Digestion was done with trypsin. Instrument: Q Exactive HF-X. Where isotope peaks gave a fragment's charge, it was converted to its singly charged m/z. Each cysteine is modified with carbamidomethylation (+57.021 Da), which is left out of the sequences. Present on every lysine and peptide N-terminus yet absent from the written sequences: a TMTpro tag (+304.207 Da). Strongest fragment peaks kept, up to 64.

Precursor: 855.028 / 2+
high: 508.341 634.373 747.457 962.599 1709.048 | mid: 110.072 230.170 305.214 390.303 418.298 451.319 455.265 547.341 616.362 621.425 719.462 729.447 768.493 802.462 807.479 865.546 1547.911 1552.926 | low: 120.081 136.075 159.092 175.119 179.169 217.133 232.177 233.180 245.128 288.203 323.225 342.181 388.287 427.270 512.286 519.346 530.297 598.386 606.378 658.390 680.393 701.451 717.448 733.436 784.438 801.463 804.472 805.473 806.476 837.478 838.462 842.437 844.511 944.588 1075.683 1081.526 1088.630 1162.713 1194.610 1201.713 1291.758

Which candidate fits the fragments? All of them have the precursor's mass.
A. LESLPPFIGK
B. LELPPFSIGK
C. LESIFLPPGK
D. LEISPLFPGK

Choice A, LESLPPFIGK. A count of matched b and y ions gives 16 for A, 9 for B, 11 for C and 11 for D.

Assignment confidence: almost certain
Fragment matches:
y6: 962.599
b4: 747.457
b3: 634.373
p: 1709.048
y2: 508.341
b1: 418.298
y5: 865.546
a4: 719.462
b2: 547.341
b4-H2O: 729.447
y1: 451.319
y3: 621.425
intact tag: 305.214
y4: 768.493
a1: 390.303
b3-H2O: 616.362
internal-LPPF: 455.265
b5: 844.511
imm. F: 120.081
internal-PPF: 342.181
y7: 1075.683
a3: 606.378
y8: 1162.713
b8: 1201.713
b7: 1088.630
y9: 1291.758
a2: 519.346
internal-PPFIG: 512.286
internal-PF: 245.128
internal-PF-CO: 217.133